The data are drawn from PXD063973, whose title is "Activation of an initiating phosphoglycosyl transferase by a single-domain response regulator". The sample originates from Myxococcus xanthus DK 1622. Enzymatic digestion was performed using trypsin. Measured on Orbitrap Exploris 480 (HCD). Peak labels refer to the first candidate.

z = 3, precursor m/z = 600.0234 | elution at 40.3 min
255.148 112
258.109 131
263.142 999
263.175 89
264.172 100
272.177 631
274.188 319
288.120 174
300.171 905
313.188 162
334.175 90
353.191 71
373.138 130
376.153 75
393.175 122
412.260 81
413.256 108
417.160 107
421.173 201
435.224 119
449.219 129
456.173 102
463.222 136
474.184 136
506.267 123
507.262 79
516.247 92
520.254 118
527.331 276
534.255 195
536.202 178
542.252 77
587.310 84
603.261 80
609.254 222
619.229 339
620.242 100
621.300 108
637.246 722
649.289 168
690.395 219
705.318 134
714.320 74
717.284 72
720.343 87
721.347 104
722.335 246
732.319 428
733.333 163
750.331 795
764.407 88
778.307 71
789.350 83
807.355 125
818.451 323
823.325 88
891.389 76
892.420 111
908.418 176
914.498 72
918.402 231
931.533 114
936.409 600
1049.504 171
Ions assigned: 264.172 (y5++), 274.188 (y2+), 313.188 (b4+), 412.260 (b5+), 413.256 (y4-NH3+), 527.331 (y5+), 690.395 (y6+), 818.451 (y7+), 931.533 (y8+)
Candidates:
1. AVAAVIASALLQYPGVVR | 0.90
Modifications: none
Elemental formula: C83H140N22O22
Monoisotopic mass: 1797.0513 Da
Precursor error: -1.6 ppm
Intensity explained: 13%
Backbone bonds with an ion: 7 of 17
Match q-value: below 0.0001
Taxon: Myxococcus xanthus
Precursor neutral mass: 1797.048 Da
Residues the ladder does not order: A1-A4, I6-L10, P14-V16, V17-R18